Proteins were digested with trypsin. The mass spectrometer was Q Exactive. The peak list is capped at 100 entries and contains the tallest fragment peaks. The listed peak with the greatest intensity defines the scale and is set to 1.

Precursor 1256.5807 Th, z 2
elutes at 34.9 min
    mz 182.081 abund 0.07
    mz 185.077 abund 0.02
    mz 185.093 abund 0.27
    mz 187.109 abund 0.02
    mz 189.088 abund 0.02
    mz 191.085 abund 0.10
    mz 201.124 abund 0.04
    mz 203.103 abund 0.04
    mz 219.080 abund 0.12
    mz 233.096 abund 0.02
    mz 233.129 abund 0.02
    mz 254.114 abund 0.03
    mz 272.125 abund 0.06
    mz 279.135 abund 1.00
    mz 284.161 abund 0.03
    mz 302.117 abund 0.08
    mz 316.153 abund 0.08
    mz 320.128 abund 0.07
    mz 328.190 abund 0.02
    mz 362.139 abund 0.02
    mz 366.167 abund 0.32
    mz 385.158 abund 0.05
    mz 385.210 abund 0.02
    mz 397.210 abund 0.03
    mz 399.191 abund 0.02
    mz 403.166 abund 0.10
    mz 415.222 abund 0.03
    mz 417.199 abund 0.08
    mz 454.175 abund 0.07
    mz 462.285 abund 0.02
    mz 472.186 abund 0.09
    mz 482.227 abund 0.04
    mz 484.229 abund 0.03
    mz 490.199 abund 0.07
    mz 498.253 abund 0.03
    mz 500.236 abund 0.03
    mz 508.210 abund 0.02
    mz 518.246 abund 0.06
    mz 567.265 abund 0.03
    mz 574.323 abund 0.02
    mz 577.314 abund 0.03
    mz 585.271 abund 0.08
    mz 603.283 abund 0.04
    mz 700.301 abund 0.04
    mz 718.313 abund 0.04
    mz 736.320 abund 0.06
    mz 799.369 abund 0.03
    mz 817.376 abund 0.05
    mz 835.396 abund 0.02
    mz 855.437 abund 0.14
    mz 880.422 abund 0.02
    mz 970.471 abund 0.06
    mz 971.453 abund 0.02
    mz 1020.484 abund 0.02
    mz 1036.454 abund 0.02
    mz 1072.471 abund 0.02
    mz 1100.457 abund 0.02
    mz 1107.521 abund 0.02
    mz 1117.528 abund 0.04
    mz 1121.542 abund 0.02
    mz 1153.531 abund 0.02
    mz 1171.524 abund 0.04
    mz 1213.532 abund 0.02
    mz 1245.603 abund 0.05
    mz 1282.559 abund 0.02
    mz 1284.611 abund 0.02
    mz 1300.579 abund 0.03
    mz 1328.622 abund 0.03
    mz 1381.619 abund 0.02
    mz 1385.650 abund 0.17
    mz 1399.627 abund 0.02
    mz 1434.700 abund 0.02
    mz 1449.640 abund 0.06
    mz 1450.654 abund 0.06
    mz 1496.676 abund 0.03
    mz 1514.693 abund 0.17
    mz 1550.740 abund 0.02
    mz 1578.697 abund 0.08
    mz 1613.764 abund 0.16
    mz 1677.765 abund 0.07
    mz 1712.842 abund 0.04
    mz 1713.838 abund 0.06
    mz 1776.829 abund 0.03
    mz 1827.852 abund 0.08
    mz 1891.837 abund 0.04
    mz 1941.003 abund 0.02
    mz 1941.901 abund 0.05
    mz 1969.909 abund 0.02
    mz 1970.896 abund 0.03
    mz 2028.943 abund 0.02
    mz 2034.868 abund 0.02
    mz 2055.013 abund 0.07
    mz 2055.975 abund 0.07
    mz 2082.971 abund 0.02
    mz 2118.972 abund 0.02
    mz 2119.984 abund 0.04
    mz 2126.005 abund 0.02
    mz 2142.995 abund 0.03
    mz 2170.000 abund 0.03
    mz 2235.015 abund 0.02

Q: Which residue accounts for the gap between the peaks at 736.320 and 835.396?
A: The separation is 99.076, consistent with valine (V) at residue mass 99.068.

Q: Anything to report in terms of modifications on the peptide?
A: Yes. Modification entry: oxidation on M12.

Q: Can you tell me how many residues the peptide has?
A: Peptide length = 22 residues.

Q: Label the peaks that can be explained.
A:
- y1, 182.081
- y2, 279.135
- y3, 366.167
- y7, 855.437
- y8, 970.471
- y9, 1117.528
- y10, 1245.603
- y12, 1449.640
- y13, 1578.697
- y14, 1677.765
- y15, 1776.829
- y16, 1891.837
- b2, 219.080
- b3, 320.128
- b5, 508.210
- b7, 736.320
- b8, 835.396
- y11-CH4SO, 1328.622
- y12-CH4SO, 1385.650
- y13-CH4SO, 1514.693
- y14-CH4SO, 1613.764
- y15-CH4SO, 1712.842
- y16-CH4SO, 1827.852
- b3-H2O, 302.117
- b4-H2O, 403.166
- b5-H2O, 490.199
- b6-H2O, 603.283
- b7-H2O, 718.313
- b8-H2O, 817.376
- b18-CH4SO, 1969.909
- a2, 191.085
- int(SP), 185.093
- int(TS), 189.088
- int(SL), 201.124
- int(TT), 203.103
- int(MT), 233.096
- int(SLD), 316.153
- int(LDV), 328.190
- int(VVEG), 385.210
- int(SLDV), 415.222
- int(TSLD), 417.199
- y12+i, 1450.654
- y15-CH4SO+i, 1713.838
- b18-CH4SO+i, 1970.896

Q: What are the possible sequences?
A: SMTTSLDVVEGM(ox)QFDRGYISPY
Reliability: 99%
Next best: none

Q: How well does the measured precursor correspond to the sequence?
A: Theoretical m/z = 1256.5722, thus error = +6.8 ppm.

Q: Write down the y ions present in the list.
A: y1, y2, y3, y7, y8, y9, y10, y12, y13, y14, y15 and y16.

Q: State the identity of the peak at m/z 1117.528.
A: The ion y9 accounts for m/z 1117.528: the last 9 residues (FDRGYISPY), charge 1+.